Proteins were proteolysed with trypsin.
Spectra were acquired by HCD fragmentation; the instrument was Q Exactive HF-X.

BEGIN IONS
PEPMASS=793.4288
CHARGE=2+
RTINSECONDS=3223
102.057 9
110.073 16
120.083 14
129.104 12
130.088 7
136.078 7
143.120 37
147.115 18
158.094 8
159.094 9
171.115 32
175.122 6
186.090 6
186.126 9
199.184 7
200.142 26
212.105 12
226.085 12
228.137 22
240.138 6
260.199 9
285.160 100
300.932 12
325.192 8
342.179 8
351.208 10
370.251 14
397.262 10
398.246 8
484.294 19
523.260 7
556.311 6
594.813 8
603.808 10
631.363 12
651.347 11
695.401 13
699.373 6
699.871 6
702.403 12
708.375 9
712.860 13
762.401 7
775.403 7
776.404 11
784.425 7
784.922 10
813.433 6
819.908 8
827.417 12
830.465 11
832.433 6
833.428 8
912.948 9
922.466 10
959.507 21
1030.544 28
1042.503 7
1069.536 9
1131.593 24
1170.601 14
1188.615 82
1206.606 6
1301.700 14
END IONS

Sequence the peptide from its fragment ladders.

The neutral mass is 1584.843 Da for the 2+ precursor at m/z 793.4288.

With water plus a proton (19.018) as the starting point, the y ladder from the C-terminus reads:
y1 147.115: +128.097 = K
y2 260.199: +113.084 = L/I
y3 397.262: +137.063 = H
y4 484.294: +87.032 = S
y5 631.363: +147.069 = F
y6 702.403: +71.040 = A
y7 830.465: +128.062 = Q
y8 959.507: +129.042 = E
y9 1030.544: +71.037 = A
y10 1131.593: +101.049 = T
y11 1188.615: +57.022 = G
y12 1301.700: +113.085 = L/I
Last y -> MH+ (whole peptide): 284.15 = possibly Q + R (order not shown)

b series, read from the N-terminus, beginning at a proton (1.007):
b2 171.115: +170.108 = possibly A + V, or G + L/I (order not shown)
b3 285.160: +114.045 = N
b4 398.246: +113.086 = L/I
b6 556.311: +158.065 = possibly A + S, or G + T (order not shown)

Putting the steps together: (170.108 Da)NLGTAEQAFSHLK. This is not a full sequence. Mass does not tell L from I, so L stands for either.

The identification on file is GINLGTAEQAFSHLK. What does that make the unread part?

170.108 Da is GI, whose residues add up to 170.106.
Peptide mass: 1584.826 Da (calculated).

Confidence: confident, 99%
Ions assigned:
mz,ion
102.06,imm E
110.07,imm H
120.08,imm F
129.10,y(1)-H2O+
130.09,y(1)-NH3+
143.12,a(2)+
147.12,y(1)+
171.12,b(2)+
200.14,int IN-CO
228.14,int IN
260.20,y(2)+
285.16,b(3)+
370.25,a(4)+
397.26,y(3)+
398.25,b(4)+
484.29,y(4)+
556.31,b(6)+
594.81,y(11)++
631.36,y(5)+
651.35,y(12)++
699.37,y(13)-H2O++
699.87,y(13)-NH3++
702.40,y(6)+
708.38,y(13)++
784.43,precursor-H2O++
784.92,precursor-NH3++
813.43,y(7)-NH3+
830.47,y(7)+
959.51,y(8)+
1030.54,y(9)+
1131.59,y(10)+
1170.60,y(11)-H2O+
1188.62,y(11)+
1301.70,y(12)+